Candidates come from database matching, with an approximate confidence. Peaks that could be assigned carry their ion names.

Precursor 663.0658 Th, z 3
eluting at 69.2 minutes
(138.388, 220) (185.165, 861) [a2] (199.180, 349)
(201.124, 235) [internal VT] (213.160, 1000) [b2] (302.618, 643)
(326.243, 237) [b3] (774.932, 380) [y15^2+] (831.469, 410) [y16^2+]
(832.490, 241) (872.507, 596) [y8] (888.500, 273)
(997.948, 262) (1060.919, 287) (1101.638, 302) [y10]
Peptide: VLLLGSGFVTKPTVEVLSK (prob. 90%)
Formula: C93H159N21O26
Theoretical neutral mass: 1986.1765 Da
Precursor error: -0.5 ppm
Protein's organism: Aspergillus brasiliensis
Observed mass: 1986.176 Da
Stretches of unproven order: V1-L2, G5-V9, T10-K11, P12-K19

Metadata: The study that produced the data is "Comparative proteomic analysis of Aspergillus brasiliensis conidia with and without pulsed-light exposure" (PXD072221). Material from Aspergillus brasiliensis CBS 101740 was analysed. Proteins briefly migrated in SDS-PAGE, excised as a single band, cysteines alkylated, trypsin digested; label-free LC-MS/MS on a Q Exactive HF. Sample details: strain: CBS 101740; material: conidia; treatment: pulsed light; dose: 1.24 J/cm2. Enzyme: trypsin. Acquisition instrument: Q Exactive HF.